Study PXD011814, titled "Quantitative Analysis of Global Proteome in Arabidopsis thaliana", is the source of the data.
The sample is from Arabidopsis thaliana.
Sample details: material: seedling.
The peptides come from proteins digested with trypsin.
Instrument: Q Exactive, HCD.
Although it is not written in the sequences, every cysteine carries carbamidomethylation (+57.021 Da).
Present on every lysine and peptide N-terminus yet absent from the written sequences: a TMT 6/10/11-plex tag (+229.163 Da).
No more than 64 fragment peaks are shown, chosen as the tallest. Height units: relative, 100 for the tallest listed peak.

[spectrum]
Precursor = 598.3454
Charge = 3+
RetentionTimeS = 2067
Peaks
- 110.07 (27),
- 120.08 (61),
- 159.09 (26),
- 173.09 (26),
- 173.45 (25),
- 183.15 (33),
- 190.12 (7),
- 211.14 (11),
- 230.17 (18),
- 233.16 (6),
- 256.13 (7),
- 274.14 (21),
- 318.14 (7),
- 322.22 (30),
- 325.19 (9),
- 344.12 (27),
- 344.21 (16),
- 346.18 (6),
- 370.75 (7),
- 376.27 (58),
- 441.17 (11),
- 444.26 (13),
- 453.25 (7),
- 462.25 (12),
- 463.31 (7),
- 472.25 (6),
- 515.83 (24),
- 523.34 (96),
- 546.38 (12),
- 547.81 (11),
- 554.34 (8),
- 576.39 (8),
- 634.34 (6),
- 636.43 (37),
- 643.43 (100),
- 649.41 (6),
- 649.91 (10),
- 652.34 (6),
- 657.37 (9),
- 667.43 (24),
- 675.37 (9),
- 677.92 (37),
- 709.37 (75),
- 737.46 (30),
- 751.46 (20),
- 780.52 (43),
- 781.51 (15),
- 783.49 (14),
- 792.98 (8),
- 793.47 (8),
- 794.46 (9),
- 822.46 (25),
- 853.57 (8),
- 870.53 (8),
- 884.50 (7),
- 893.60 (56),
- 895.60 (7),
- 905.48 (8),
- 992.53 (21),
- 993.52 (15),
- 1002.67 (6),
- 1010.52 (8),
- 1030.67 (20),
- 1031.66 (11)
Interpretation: YATSGITSFLFK (prob. 0.99)
Modified residues: only the fixed ones
Molecular formula: C80[13C]8H135N15[15N]2O22
Monoisotopic mass: 1792.0177 Da
Precursor mass error: -1.8 ppm
Bond coverage: 8 of 11
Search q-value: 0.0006
Neutral mass: 1792.014 Da
Order not fixed by the main ion series: Y1-S4
Explained peaks: y2+ = 523.34; b5+ = 709.37; imm F = 120.08; y1+ = 376.27; y3+ = 636.43; b6+ = 822.46; b8-H2O+ = 992.53; intact tag = 230.17; y4+ = 783.49; a6+ = 794.46; y5+ = 870.53; b7-H2O+ = 905.48; b8+ = 1010.52; b4+ = 652.34; b4-H2O+ = 634.34